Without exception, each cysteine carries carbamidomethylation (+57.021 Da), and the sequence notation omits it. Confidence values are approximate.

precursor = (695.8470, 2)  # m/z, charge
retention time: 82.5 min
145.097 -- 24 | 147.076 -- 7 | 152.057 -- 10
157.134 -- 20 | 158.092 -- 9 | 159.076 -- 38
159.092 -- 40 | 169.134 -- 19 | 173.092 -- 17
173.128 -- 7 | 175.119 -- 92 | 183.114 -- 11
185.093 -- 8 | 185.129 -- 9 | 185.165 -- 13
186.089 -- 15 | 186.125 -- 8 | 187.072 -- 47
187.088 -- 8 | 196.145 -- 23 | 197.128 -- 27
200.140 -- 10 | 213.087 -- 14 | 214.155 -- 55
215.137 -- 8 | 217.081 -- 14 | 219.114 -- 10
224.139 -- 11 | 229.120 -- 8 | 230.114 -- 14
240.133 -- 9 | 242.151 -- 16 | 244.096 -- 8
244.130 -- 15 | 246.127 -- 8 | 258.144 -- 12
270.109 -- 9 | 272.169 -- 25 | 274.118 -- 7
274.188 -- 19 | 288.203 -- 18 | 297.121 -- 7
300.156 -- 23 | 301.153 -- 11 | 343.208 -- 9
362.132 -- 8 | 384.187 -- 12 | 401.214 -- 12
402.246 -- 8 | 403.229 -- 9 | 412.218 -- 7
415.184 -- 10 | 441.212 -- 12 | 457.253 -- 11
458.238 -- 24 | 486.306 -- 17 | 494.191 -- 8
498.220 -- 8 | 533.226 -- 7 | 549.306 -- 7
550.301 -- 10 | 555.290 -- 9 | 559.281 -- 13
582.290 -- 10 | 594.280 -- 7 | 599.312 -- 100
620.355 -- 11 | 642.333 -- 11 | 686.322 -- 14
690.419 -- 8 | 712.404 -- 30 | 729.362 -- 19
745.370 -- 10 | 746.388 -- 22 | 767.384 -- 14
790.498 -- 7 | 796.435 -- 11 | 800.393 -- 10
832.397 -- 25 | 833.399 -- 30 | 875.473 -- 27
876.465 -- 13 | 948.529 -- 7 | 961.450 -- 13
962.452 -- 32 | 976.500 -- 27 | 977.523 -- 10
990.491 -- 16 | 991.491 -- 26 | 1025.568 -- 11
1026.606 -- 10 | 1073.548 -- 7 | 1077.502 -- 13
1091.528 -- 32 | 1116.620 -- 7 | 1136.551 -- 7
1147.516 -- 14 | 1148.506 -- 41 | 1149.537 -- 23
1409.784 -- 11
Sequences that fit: {"DALDTYIPTPER": "99%"}
Modifications: none
Precursor mass error: +1.3 ppm
Matched intensity: 29%
From protein: Elongation factor Tu (tuf1, Q1LI13)
Location: 196-207
Protein's organism: Cupriavidus metallidurans
Observed mass: 1389.679 Da
Cleavage: one end was not made by the enzyme
Assignments: 175.119: y1 | 401.214: y3 | 599.312: y5 | 712.404: y6 | 875.473: y7 | 976.500: y8 | 1091.528: y9 | 187.072: b2 | 300.156: b3 | 415.184: b4 | 990.491: b9 | 158.092: y1-NH3 | 384.187: y3-NH3 | 582.290: y5-NH3 | 498.220: b5-H2O | 159.076: a2

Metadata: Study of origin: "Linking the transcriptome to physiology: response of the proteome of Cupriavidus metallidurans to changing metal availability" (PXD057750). Sample organism: Cupriavidus metallidurans CH34. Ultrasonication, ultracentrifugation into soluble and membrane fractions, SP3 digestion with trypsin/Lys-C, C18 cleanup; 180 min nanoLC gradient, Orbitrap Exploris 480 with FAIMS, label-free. The sample: medium: Tris-buffered mineral salt medium with sodium gluconate. The proteins underwent trypsin digestion. The peptide ions were fragmented by HCD; the mass spectrometer was Orbitrap Exploris 480.